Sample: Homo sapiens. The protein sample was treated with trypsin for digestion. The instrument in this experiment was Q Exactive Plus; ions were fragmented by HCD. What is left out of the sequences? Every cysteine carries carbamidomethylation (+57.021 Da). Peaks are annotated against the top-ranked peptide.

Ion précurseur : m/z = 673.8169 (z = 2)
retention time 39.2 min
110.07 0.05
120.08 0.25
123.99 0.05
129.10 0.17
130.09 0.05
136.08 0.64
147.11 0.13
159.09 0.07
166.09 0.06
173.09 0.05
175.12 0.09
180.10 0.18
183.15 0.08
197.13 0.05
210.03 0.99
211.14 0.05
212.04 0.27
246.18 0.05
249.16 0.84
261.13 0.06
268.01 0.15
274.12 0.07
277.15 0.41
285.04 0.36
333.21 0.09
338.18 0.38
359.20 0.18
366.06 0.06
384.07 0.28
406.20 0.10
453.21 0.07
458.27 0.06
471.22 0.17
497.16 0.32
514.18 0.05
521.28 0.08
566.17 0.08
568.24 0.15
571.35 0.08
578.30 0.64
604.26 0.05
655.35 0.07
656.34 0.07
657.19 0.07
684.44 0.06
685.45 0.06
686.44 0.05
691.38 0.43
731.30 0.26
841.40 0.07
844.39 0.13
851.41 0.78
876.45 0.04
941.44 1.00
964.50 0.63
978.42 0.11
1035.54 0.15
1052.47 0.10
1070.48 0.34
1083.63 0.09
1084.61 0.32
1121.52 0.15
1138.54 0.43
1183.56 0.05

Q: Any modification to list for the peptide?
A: Yes, the following: deamidation on N7.

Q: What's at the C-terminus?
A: Arginine (R).

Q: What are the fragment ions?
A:
136.08  Imm-Y
175.12  y(1)
249.16  a(2)
277.15  b(2)
338.18  y(2)
406.20  b(3)
453.21  y(3)
471.22  y(7)^2+
568.24  y(4)
604.26  int(PLYN[+0.9840]D)
731.30  y(5)
844.39  y(6)
941.44  y(7)
1052.47  y(8)-18
1070.48  y(8)
1183.56  y(9)

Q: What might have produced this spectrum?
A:
- YLEPLYN[+0.9840]DYR (confidence 99%)